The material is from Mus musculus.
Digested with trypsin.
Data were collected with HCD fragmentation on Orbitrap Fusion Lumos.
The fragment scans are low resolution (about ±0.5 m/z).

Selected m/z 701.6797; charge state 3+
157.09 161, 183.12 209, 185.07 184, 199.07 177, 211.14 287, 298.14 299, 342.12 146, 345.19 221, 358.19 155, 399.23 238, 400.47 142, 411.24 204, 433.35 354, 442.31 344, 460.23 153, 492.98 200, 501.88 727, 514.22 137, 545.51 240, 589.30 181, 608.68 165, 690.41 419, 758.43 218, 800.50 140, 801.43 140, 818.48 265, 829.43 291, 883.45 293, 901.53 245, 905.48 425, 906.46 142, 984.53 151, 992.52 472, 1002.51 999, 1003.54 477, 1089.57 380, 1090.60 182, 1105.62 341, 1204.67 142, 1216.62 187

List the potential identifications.
  PLFPDETTLSPSQTEDVAR, probability 0.99

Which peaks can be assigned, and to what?
* 157.09 = y1-H2O
* 183.12 = a2
* 211.14 = b2
* 345.19 = y3
* 358.19 = b3
* 460.23 = y4
* 492.98 = y9-H2O²⁺
* 501.88 = y9²⁺
* 545.51 = y10²⁺
* 589.30 = y5
* 690.41 = y6
* 800.50 = b7
* 801.43 = y7-NH3
* 818.48 = y7
* 883.45 = b8-H2O
* 901.53 = b8
* 905.48 = y8
* 906.46 = y8 isotope
* 984.53 = y9-H2O
* 1002.51 = y9
* 1089.57 = y10
* 1090.60 = y10 isotope

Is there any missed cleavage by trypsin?
Count: 0.

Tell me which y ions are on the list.
y3, y4, y5, y6, y7, y8, y9 and y10.

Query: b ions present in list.
b2, b3, b7 and b8.